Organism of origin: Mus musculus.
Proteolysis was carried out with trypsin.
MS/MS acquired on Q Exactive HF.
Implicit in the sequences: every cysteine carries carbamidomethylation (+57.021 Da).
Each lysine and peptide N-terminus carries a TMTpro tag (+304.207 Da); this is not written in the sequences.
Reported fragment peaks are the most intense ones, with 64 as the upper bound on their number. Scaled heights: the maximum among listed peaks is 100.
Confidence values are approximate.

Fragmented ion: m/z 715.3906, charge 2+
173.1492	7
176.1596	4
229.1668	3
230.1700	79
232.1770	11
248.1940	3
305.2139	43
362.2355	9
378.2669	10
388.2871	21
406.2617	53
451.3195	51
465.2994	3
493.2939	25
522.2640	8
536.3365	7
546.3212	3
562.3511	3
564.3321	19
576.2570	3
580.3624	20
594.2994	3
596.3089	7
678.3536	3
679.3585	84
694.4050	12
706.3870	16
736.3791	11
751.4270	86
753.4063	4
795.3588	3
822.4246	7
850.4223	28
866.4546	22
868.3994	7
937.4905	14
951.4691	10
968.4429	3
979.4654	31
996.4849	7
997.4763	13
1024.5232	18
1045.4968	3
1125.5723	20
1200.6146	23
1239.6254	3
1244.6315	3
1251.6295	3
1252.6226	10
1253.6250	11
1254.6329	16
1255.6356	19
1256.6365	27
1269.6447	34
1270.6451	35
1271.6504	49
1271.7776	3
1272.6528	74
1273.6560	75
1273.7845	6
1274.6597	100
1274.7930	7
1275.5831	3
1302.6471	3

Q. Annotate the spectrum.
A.
  451.3195 y1 +K
  580.3624 y2 +E
  694.4050 y3 +N
  751.4270 y4 +G
  866.4546 y5 +D
  937.4905 y6 +A
  1024.5232 y7 +S
  406.2617 b1 +T
  493.2939 b2 +S
  564.3321 b3 +A
  679.3585 b4 +D
  736.3791 b5 +G
  850.4223 b6 +N
  979.4654 b7 +E
  562.3511 y2-H2O
  546.3212 b3-H2O
  378.2669 a1
  465.2994 a2
  536.3365 a3
  822.4246 a6
  951.4691 a7
  706.3870 prec-H2O^2
  305.2139 whole tag

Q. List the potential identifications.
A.
1. TSADGNEK	confident

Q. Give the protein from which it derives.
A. 14-3-3 protein gamma (Ywhag, P61982), residues 70 to 77.

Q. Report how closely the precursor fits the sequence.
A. Theoretical m/z = 715.3926, thus error = -2.7 ppm.

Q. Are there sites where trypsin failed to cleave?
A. None were missed.

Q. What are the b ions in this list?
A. b1, b2, b3, b4, b5, b6 and b7.